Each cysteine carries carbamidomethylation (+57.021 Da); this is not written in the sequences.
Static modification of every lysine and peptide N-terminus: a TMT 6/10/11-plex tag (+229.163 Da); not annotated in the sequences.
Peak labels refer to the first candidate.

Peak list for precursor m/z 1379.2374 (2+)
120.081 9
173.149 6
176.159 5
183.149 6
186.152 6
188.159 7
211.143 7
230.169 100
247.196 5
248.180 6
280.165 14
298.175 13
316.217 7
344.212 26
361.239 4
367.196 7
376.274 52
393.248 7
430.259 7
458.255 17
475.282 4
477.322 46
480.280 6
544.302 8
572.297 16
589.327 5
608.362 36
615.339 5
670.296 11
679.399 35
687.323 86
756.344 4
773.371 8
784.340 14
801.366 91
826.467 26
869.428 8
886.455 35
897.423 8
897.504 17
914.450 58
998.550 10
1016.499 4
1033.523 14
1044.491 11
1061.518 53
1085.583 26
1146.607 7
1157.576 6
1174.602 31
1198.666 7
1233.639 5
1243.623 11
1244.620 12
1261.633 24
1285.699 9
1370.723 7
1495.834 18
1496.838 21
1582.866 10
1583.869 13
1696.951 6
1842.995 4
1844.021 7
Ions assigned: y1 = 376.27, y2 = 477.32, y3 = 608.36, y4 = 679.40, y5 = 826.47, y6 = 897.50, y7 = 998.55, y8 = 1085.58, y9 = 1198.67, y10 = 1285.70, y12 = 1495.83, y13 = 1582.87, b1 = 344.21, b2 = 458.26, b3 = 572.30, b4 = 687.32, b5 = 801.37, b6 = 914.45, b7 = 1061.52, b8 = 1174.60, b9 = 1261.63, b4-NH3 = 670.30, b5-NH3 = 784.34, b6-NH3 = 897.42, b7-NH3 = 1044.49, b8-NH3 = 1157.58, b9-H2O = 1243.62, a1 = 316.22, a2 = 430.26, a3 = 544.30, a5 = 773.37, a6 = 886.46, a7 = 1033.52, a8 = 1146.61, a9 = 1233.64, int PL-CO = 183.15, int PL = 211.14, int LSP-H2O = 280.17, int LSP = 298.18, immonium F = 120.08, tag ion = 230.17, b9-H2O isotope = 1244.62, y12 isotope = 1496.84, y13 isotope = 1583.87
Assignment: NNNDNIFLSPLSISTAFAMTK as its M+1 isotope 0.90
Elemental formula: C117[13C]8H200N28[15N]2O37S
Calculated mass: 2755.4620 Da
Explained intensity: 90%
Bonds covered: 19 of 20
Order taken from the database: P10-L11

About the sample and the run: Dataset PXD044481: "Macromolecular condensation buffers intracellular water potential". Origin (species): Mus musculus. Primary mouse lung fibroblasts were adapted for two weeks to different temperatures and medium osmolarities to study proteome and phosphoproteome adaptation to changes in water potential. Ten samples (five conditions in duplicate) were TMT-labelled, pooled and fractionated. The sample: material: primary lung fibroblasts; tmt channels: control, hypoosmotic, hyperosmotic, low temperature, high temperature (duplicates) mixed in one run. Protein cleavage by trypsin. Recorded with HCD fragmentation (instrument: Q Exactive).